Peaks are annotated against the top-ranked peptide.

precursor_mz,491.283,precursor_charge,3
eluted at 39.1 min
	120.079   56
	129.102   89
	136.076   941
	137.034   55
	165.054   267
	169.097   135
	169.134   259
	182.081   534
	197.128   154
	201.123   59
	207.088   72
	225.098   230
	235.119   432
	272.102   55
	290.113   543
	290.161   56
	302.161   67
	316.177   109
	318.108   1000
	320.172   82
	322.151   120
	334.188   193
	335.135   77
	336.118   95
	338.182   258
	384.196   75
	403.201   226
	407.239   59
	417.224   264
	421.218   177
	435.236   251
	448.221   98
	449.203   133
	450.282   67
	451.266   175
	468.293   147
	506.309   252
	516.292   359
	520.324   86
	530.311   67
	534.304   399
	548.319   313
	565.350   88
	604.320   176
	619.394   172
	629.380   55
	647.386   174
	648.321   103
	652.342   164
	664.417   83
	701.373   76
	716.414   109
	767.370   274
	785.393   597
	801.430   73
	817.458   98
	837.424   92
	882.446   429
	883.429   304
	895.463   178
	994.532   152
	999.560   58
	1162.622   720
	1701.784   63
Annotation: 136.08 imm. Y; 1162.62 y10; 182.08 y1; 767.37 y6; 338.18 y2; 895.46 y7; 652.34 y5; 994.53 y8; 320.17 y2-H2O
Best candidate: LPVPAVKDTVNRY
Confidence: high
Theoretical neutral mass: 1470.8195 Da
Matched intensity: 25%
Cleavages seen: 7 of 12
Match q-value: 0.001
From protein: Carnitine O-palmitoyltransferase 1, liver isoform (CPT1A, P50416)
Taxon: Homo sapiens
Precursor neutral mass: 1470.827 Da
Order taken from the database: L1-V3, P4-A5, T9-N11

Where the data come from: This one is from Homo sapiens. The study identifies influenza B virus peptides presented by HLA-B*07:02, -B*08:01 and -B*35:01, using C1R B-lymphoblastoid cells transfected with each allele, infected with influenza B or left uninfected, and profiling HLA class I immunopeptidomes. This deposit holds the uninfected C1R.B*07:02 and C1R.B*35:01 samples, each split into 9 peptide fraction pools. The sample: strain: C1R.B*35:01; material: B-lymphoblastoid cells; genotype: transfected with HLA-B*35:01; treatment: uninfected; extract: HLA class I peptides immunopurified with W6/32 antibody; fraction: pool 6. No protease was added before measurement. The instrument in this experiment was Q Exactive.